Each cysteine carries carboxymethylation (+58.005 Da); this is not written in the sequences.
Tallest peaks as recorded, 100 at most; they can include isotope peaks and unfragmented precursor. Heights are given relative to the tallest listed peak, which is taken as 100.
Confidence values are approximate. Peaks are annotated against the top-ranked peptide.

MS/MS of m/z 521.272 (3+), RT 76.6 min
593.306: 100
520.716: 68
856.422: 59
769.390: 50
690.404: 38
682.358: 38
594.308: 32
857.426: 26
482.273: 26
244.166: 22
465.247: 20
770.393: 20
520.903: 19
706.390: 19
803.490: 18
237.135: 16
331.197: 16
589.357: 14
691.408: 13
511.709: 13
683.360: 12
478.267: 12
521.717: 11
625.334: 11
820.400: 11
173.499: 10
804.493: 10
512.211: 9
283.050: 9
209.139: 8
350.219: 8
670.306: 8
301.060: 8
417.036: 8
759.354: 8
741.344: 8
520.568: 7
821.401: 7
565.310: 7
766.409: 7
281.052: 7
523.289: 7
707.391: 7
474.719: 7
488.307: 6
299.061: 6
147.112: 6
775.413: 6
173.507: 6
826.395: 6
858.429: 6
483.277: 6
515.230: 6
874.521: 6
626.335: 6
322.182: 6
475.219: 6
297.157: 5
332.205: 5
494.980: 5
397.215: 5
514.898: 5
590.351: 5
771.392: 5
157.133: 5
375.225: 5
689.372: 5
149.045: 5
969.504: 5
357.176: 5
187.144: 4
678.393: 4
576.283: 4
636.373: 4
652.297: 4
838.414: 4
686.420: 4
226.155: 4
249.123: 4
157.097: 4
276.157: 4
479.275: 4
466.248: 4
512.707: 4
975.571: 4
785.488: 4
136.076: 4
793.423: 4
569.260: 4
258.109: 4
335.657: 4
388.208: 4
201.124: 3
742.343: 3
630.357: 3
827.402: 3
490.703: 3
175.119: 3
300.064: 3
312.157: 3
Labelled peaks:
147.112  y1
244.166  y2
331.197  y3
478.267  y4
625.334  y5
682.358  y6
769.390  y7
856.422  y8
969.504  y9
237.135  b2
350.219  b3
465.247  b4
593.306  b5
297.157  b5++
706.390  b6
793.423  b7
397.215  b7++
226.155  y2-H2O
157.097  y3-H2O++
838.414  y8-H2O
332.205  b3-H2O
576.283  b5-NH3
775.413  b7-H2O
388.208  b7-H2O++
209.139  a2
565.310  a5
678.393  a6
201.124  int(LS)
466.248  b4 13C
479.275  y4 13C
594.308  b5 13C
626.335  y5 13C
683.360  y6 13C
707.391  b6 13C
770.393  y7 13C
771.392  y7 13C2
857.426  y8 13C
858.429  y8 13C2
Rank 1: HVIDQLSSGFFSPK (99%)
Modified residues: none | Intensity explained: 52% | Cleavages seen: 12 of 13 | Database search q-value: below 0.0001 | Neutral mass: 1560.794 Da | Order not shown by the fragments: H1-V2
Probably mixed in: VGEATETALTTLVEK, 3+, precursor 521.28. Ions: y2 276.157, b4 357.176, y3 375.225, y4 488.307, y5 589.357, y6 690.404, b8 759.354, y7 803.490, y8 874.521, y9 975.571

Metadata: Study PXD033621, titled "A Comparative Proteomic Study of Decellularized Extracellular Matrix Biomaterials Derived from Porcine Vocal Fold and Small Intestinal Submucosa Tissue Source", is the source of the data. The origin of the sample is Sus scrofa. Sample details: material: vocal fold; treatment: native (not decellularized). Cleaved with trypsin. Spectrometer: Orbitrap Fusion.